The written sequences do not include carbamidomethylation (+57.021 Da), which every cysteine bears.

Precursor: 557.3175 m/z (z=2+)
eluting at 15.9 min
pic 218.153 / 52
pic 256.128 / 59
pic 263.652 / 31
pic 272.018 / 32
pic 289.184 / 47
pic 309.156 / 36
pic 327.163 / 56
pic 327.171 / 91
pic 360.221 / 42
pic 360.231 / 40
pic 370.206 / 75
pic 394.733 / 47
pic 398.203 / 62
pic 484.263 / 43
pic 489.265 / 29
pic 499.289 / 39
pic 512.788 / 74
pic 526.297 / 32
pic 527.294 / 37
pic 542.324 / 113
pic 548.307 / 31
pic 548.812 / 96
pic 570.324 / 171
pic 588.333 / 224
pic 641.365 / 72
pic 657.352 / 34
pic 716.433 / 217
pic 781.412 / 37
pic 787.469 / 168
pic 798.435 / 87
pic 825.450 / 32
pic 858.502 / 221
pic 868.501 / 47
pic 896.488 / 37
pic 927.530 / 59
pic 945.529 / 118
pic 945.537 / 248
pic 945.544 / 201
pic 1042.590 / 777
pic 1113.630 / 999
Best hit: APSAAKVEAAAK (99%)
Mods: none
Theoretical neutral mass: 1112.6190 Da
Error: +1.3 ppm
Share of listed intensity explained: 80%
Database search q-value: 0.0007
Protein's organism: Caulobacter vibrioides
Precursor neutral mass: 1112.620 Da
Termini: one end was not made by the enzyme
Interpreted peaks: 218.153 y2, 256.128 b3, 263.652 b6²⁺, 289.184 y3, 309.156 b4-H2O, 327.163 b4, 360.221 y4, 370.206 a5, 398.203 b5, 484.263 b11²⁺, 489.265 y5, 512.788 y11-H2O²⁺, 526.297 b6, 548.307 parent-H2O²⁺, 548.812 parent-NH3²⁺, 570.324 y6-H2O, 588.333 y6, 716.433 y7, 787.469 y8, 825.450 b9, 858.502 y9, 896.488 b10, 927.530 y10-H2O, 945.537 y10, 1042.590 y11, 1113.630 parent

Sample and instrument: Source organism: Caulobacter vibrioides NA1000. Experimental condition: strain: NA1000; material: whole cells. Protease for the digest: trypsin. Which instrument? timsTOF Pro.